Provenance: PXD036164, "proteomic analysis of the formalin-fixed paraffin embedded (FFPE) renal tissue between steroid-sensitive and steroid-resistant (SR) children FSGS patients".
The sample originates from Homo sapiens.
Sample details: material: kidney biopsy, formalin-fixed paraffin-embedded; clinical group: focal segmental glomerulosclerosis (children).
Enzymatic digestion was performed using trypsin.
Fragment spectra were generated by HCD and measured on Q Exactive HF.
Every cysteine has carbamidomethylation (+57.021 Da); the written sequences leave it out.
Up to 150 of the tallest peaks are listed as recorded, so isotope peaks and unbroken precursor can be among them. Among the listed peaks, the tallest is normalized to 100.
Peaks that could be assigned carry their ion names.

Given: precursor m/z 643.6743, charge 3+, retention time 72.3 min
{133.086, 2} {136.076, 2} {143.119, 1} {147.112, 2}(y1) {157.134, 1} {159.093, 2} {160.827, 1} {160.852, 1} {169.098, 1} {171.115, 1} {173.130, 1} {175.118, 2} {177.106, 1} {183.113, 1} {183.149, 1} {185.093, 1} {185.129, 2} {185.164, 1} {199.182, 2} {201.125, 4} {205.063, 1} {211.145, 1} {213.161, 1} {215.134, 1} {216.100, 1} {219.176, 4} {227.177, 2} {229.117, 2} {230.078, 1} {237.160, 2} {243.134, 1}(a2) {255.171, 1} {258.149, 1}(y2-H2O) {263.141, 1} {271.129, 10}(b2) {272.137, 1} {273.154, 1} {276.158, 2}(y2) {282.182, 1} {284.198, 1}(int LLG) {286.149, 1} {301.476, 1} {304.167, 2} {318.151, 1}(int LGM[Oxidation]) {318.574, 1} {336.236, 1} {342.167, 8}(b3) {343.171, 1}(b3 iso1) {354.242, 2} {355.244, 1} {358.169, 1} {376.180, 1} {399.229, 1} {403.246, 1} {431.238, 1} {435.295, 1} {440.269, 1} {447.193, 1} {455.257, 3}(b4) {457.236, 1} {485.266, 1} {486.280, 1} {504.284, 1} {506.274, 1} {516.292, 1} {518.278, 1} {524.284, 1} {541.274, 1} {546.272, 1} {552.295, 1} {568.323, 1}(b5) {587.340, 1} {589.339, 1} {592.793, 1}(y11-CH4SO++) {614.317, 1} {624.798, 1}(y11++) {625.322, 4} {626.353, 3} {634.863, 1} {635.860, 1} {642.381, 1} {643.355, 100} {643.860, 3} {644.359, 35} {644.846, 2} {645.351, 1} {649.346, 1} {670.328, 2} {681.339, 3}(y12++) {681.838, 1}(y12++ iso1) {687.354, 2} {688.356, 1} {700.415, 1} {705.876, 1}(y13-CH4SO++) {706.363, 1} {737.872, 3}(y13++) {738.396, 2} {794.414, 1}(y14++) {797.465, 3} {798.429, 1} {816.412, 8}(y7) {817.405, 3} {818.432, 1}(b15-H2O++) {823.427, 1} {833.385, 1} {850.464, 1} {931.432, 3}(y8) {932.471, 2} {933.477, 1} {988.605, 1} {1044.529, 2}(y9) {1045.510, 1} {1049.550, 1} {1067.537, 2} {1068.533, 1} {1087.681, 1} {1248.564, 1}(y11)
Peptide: [Formyl]-ELAILLGM[Oxidation]LDPAEKDEK
P(correct): 90%
Chemical formula: C84H141N19O30S | Mass error: +10.3 ppm | Species: Homo sapiens | Precursor neutral mass: 1928.001 Da